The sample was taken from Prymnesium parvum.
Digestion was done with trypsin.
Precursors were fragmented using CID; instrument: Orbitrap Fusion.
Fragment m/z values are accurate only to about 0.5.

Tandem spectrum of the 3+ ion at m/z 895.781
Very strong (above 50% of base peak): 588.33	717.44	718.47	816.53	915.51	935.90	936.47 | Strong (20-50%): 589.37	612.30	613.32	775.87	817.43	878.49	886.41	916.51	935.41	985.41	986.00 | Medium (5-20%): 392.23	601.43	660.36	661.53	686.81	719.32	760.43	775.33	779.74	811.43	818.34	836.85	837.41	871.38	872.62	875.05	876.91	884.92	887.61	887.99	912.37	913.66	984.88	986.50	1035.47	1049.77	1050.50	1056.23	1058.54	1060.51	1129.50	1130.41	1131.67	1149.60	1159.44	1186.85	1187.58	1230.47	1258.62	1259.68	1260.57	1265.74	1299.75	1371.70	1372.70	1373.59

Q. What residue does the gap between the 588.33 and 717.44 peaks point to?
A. The gap comes to 129.11. The residue that fits is glutamate (E), residue mass 129.04.

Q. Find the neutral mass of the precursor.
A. A neutral mass of 2684.321 Da follows from (m/z − 1.00728) × 3.

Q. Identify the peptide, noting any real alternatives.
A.
  MPPTGQPTTFAEIQGDVVVEPVSGTK 0.99

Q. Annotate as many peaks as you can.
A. 717.44 -> y7, 588.33 -> y6, 816.53 -> y8, 915.51 -> y9, 935.90 -> b18++, 718.47 -> y7 M+1, 817.43 -> y8 M+1, 612.30 -> b6, 916.51 -> y9 M+1, 985.41 -> b19++, 589.37 -> y6 M+1, 886.41 -> b17++, 613.32 -> b6 M+1, 1049.77 -> b20++, 887.99 -> y17++, 392.23 -> y4, 1129.50 -> b11 or y11, 1058.54 -> b10, 1258.62 -> b12, 1371.70 -> b13, 686.81 -> b13++, 1372.70 -> b13 M+1, 876.91 -> b17-H2O++

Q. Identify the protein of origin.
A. Uncharacterized protein (AB1Y20_015490, A0AB34K346), residues 88 to 113.

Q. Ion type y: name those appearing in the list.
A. y4, y6, y7, y8, y9 and y17.

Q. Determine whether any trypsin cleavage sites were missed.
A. No missed sites.